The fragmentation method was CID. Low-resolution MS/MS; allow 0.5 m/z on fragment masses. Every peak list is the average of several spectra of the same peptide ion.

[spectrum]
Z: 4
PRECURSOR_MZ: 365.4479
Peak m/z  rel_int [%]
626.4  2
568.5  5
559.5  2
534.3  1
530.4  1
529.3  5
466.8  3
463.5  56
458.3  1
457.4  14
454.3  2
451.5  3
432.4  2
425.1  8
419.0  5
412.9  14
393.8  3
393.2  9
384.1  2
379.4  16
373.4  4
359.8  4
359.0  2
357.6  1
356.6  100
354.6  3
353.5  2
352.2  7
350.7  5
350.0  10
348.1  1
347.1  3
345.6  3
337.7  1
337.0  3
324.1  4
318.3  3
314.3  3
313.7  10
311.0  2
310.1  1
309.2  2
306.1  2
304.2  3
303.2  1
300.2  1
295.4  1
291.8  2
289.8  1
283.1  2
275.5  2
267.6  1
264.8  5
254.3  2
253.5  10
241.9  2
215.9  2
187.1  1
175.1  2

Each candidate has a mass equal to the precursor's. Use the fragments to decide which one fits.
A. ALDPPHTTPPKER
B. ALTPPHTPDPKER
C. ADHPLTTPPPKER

Chosen: C (ADHPLTTPPPKER). The matched b and y ions number 11 for A, 10 for B and 21 for C.

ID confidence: confident, 99%
Annotated peaks:
304.2 y2
313.7 y5^2
318.3 b6^2
324.1 b3
379.4 y10^3
393.2 a4
412.9 y7^2
425.1 y11^3
463.5 y8^2 or y12^3
529.3 y4
530.4 y4 13C
568.5 y10^2
626.4 y5